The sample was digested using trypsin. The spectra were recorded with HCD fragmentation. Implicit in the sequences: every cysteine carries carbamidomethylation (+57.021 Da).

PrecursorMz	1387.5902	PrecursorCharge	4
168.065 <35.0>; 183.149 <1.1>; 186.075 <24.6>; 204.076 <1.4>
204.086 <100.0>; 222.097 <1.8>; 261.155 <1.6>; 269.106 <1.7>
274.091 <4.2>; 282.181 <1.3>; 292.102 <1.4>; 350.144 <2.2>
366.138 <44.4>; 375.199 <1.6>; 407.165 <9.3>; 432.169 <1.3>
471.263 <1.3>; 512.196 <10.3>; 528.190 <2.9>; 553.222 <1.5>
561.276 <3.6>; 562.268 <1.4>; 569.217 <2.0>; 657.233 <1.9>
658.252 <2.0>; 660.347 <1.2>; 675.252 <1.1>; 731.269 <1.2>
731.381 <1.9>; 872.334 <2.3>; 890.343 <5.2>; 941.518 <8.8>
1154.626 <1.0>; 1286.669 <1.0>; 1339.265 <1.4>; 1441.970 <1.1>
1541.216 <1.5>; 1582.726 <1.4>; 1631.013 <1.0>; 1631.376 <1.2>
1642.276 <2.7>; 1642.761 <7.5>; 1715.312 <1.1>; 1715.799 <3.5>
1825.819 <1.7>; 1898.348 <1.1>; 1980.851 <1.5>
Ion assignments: none
Proposed peptide: none found
Observed mass: 5546.332 Da